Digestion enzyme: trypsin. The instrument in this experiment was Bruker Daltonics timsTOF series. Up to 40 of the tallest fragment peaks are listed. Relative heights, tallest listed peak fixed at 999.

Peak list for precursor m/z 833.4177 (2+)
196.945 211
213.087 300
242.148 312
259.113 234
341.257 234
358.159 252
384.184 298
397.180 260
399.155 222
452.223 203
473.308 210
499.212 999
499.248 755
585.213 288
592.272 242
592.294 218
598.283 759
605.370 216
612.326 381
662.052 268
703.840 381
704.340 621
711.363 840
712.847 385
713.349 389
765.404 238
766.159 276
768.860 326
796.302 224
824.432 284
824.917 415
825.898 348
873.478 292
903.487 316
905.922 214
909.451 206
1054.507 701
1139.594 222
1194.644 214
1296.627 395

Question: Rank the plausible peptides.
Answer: LQQELDDLLVDLDH
Conf.: 99%

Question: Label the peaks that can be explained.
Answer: 242.148 b2; 358.159 int ELD; 384.184 y3; 499.212 y4; 499.248 b4; 598.283 y5; 612.326 b5; 703.840 y12-18(2+); 704.340 y12-17(2+); 711.363 y6; 712.847 y12(2+); 713.349 y12(2+)+i; 824.432 y7; 824.917 prec-17(2+); 1054.507 y9; 1296.627 y11

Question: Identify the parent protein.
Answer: Myosin-9 (MYH9, P35579), residues 1418 to 1431.

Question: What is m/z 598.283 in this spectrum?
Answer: The identity of the m/z 598.283 peak is y5: the last 5 residues (VDLDH), charge 1+.